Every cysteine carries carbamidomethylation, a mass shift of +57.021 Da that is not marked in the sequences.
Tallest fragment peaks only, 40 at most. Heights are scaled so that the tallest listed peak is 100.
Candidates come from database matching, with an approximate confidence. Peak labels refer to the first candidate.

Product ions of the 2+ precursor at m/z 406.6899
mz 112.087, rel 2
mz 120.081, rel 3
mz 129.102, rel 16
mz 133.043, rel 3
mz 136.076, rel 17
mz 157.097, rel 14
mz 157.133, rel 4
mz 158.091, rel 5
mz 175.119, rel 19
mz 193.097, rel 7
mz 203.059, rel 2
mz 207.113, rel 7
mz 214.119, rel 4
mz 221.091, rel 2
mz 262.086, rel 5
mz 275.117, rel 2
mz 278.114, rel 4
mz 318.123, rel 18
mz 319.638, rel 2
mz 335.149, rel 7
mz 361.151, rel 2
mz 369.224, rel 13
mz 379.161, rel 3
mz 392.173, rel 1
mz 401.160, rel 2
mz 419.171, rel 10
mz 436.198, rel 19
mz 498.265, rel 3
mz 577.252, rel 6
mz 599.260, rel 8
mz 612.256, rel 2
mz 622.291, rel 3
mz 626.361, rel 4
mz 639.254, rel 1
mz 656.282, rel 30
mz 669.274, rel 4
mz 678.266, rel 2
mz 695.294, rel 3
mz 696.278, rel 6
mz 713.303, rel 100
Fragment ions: 175.119 [y1] | 335.149 [y2] | 436.198 [y3] | 599.260 [y4] | 656.282 [y5] | 713.303 [y6] | 157.097 [b2] | 214.119 [b3] | 158.091 [y1-NH3] | 318.123 [y2-NH3] | 419.171 [y3-NH3] | 639.254 [y5-NH3] | 319.638 [y5-H2O 2+] | 695.294 [y6-H2O] | 696.278 [y6-NH3] | 129.102 [a2] | 193.097 [GY-CO internal] | 221.091 [GY internal] | 262.086 [TC internal] | 278.114 [GGY internal] | 379.161 [GGYT internal] | 112.087 [immonium R-NH3] | 133.043 [immonium C(cam)] | 136.076 [immonium Y]
Sequences that fit:
  VGGYTCR: near certain
Mods: only the fixed ones | Calculated mass: 811.3647 Da | Precursor mass error: +0.7 ppm | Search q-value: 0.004 | Cleavage: one end was not made by the enzyme | Order not fixed by the main ion series: none

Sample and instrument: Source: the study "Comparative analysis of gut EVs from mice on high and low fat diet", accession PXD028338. The biological source of the sample is Mus musculus. Conditions of this sample: material: small intestine-derived extracellular vesicles; treatment: high-fat diet; extract: ultracentrifugation and sucrose cushion EV pellet. Proteins were proteolysed with trypsin. What were the spectra measured on? Q Exactive HF.